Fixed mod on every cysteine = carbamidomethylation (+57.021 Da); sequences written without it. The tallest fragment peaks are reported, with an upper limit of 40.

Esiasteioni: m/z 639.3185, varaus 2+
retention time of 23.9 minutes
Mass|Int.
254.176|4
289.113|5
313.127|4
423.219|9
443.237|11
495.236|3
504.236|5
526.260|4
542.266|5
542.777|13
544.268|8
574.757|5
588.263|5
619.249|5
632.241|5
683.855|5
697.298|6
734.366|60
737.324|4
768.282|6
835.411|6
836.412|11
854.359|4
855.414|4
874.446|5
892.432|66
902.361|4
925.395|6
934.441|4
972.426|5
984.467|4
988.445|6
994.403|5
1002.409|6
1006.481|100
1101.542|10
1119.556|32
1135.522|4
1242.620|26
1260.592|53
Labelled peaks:
- 423.219: y3 +FEK
- 734.366: y6 +PDV
- 835.411: y7 +T
- 892.432: y8 +G
- 1006.481: y9 +N
- 1119.556: y10 +I
- 544.268: b6
- 855.414: b9 +PDV
- 1101.542: y10-H2O
- 526.260: b6-H2O
- 984.467: b10-H2O
- 588.263: internal-PDVFE
Peptide call: SAINGTPDVFEK (high, 99%)
Chemical formula: C56H88N14O20
Mass error: -5.9 ppm
Intensity explained: 58%
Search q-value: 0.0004
Source protein: assimilatory sulfite reductase (NADPH) (PDIGIT_LOCUS4654, A0A9W4XK99)
Taxon: Periconia digitata
Peptide ends: one end was not made by the enzyme

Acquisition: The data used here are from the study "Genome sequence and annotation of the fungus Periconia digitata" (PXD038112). Organism: Periconia digitata. Sample details: strain: Y3 (CNCM I-4278); material: mycelium. Enzymatic digestion was performed using trypsin. The instrument was timsTOF Pro.